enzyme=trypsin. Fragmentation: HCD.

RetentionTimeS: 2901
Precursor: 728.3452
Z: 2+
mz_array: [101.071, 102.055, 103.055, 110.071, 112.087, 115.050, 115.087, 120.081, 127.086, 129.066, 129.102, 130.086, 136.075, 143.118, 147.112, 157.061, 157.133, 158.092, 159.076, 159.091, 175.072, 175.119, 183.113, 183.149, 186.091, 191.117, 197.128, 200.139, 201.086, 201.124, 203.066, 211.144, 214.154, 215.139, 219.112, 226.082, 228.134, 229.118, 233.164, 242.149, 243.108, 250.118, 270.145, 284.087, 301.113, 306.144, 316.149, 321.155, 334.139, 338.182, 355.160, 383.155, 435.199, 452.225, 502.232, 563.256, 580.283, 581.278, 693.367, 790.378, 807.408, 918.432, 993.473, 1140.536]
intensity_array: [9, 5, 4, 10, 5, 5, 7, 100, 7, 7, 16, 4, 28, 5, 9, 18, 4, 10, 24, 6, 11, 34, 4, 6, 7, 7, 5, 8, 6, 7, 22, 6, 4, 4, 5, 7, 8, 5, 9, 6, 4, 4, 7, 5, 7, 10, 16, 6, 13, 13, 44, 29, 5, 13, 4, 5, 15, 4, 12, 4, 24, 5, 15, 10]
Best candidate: SDLFE[+57.0215]NLQNYR
Reliability: fairly high, 90%
Other possibilities: none in contention
Modified residues: carbamidomethylation on E5
Calculated mass: 1454.6790 Da
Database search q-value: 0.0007
Peak annotations: immonium Q 101.071, immonium R-NH3 112.087, immonium F 120.081, immonium Y 136.075, y1-NH3 158.092, a2 175.072, y1 175.119, int(NL-CO) 200.139, int(DL-CO) 201.124, b2 203.066, int(LQ-CO) 214.154, int(NL) 228.134, int(DL) 229.118, int(LQ) 242.149, int(QN) 243.108, int(E[+57.0215]N) 301.113, int(FE[+57.0215]-CO) 306.144, b3 316.149, y2-NH3 321.155, int(FE[+57.0215]) 334.139, y2 338.182, y3-NH3 435.199, y3 452.225, y4-NH3 563.256, y4 580.283, y5 693.367, y6-NH3 790.378, y6 807.408, y7 993.473, y8 1140.536